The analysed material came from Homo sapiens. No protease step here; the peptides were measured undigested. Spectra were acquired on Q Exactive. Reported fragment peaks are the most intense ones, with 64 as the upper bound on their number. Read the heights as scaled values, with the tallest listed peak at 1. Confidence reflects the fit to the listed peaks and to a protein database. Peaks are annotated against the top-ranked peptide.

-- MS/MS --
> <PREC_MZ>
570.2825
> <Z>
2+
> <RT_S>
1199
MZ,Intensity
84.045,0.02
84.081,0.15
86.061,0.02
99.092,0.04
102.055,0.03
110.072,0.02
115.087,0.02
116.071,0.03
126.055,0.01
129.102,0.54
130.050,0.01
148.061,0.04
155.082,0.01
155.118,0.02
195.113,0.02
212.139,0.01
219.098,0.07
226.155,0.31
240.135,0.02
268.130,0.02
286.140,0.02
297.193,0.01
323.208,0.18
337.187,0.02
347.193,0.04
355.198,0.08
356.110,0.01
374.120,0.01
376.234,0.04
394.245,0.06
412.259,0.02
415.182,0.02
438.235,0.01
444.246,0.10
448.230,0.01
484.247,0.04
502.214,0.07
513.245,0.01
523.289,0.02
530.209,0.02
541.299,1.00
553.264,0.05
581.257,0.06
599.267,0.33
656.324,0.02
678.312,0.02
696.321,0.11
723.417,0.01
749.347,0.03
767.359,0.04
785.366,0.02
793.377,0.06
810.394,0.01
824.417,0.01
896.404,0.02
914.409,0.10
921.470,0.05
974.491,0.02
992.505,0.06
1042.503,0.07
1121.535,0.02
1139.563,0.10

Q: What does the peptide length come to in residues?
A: Peptide length = 10 residues.

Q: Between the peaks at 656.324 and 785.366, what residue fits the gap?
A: Peak-to-peak difference 129.042; matches glutamate (E), residue mass 129.043.

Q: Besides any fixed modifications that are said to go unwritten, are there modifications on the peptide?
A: No, none.

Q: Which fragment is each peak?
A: immonium E-H2O 84.045; immonium K-NH3 84.081; immonium E 102.055; y1-H2O 130.050; y1 148.061; int PP 195.113; y2 219.098; b2 226.155; int PKA 297.193; int PPK 323.208; b3-H2O 337.187; y3 347.193; b3 355.198; int EED-H2O 356.110; int EED 374.120; int PPKA 394.245; int DPPK 438.235; y4 444.246; int KEED 502.214; y9-NH3²⁺ 513.245; y5-H2O 523.289; y5 541.299; b5-H2O 581.257; b5 599.267; y6 656.324; b6-H2O 678.312; b6 696.321; y7-H2O 767.359; y7 785.366; b7 793.377; y8-H2O 896.404; y8 914.409; b8 921.470; b9-H2O 974.491; b9 992.505; y9 1042.503; prec 1139.563

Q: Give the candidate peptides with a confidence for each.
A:
1) PKEEDPPKAE - 0.99

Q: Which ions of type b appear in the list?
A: b2, b3, b5, b6, b7, b8 and b9.

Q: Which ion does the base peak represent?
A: m/z 541.299 is y5: the last 5 residues (PPKAE), charge 1+.

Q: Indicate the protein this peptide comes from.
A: Enamelin (ENAM, Q9NRM1), residues 227 to 236.